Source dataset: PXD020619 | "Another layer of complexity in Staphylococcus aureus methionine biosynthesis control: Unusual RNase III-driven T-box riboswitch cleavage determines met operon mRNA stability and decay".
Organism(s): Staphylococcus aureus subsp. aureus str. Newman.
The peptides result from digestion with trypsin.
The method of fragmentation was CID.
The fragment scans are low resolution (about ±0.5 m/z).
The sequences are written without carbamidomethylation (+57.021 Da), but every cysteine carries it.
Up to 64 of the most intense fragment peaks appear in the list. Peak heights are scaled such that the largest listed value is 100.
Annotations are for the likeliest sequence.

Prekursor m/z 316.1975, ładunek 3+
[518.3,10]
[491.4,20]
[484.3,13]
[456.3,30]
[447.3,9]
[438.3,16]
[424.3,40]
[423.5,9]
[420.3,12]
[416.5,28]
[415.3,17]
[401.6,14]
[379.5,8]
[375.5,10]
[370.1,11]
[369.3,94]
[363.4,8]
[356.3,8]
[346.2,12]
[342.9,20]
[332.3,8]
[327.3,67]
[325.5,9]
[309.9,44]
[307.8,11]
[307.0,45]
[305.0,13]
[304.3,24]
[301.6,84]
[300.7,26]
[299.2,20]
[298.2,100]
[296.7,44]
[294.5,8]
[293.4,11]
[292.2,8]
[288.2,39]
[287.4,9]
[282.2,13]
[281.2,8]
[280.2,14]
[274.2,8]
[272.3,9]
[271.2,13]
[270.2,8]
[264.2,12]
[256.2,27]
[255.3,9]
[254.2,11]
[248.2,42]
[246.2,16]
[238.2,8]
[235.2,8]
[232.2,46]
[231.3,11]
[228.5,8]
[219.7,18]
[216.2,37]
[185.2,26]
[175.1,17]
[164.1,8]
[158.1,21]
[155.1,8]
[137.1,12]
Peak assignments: {"164.1": "y3(2+)", "185.2": "y1", "246.2": "b5(2+)", "256.2": "y2", "264.2": "y5(2+)", "327.3": "y3", "356.3": "y7(2+)", "420.3": "b4", "424.3": "y8(2+)", "456.3": "y4", "491.4": "b5"}
Putative IDs:
1. VK(+8.01)ALAEAAR(+10.01), 99%
Elemental formula: C28[13C]12H73N7[15N]6O12 | Theoretical neutral mass: 945.5726 Da | Precursor error: -2.1 ppm | Matched intensity: 19% | Cleavages seen: 7 of 8 | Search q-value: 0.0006 | Measured neutral mass: 945.571 Da | Order not shown by the fragments: A3-L4